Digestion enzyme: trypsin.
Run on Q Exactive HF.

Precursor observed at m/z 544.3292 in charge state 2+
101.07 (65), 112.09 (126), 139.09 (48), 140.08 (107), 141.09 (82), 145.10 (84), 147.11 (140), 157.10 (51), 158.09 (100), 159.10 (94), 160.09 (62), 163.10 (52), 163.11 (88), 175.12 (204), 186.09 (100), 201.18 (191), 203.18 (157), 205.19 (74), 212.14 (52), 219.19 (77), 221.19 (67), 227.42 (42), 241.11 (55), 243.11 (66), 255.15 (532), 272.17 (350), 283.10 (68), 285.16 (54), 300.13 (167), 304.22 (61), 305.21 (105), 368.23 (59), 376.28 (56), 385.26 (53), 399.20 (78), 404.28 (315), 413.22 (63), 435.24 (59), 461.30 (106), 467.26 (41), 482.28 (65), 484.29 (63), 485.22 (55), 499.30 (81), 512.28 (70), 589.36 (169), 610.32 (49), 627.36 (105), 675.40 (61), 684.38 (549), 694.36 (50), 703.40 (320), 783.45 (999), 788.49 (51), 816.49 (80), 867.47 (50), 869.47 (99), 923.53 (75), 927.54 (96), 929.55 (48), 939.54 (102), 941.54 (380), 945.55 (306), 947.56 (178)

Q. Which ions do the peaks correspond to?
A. Imm-Q 101.07 | Imm-R-NH3 112.09 | y1-NH3 158.09 | y1 175.12 | y2-NH3 255.15 | y2 272.17 | internal-GQN 300.13 | y3-NH3 368.23 | a1 376.28 | y3 385.26 | b1 404.28 | internal-GQNL 413.22 | b2 461.30 | y4-NH3 482.28 | y4 499.30 | b3 589.36 | y5-NH3 610.32 | y5 627.36 | y6 684.38 | b4 703.40 | a5 788.49 | b5 816.49

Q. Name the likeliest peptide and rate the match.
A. (itraq8)-VGQNLPR
Probability: 99%
Close rivals: none

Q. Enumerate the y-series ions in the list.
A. y1, y2, y3, y4, y5 and y6.

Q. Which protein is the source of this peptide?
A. Protein AAR2 homolog (AAR2, A0A8C2SDU7), residues 174 to 180.

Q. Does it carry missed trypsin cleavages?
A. No missed cleavages.

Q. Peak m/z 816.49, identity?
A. The signal at m/z 816.49 corresponds to b5, namely the first 5 residues (VGQNL), charge 1+.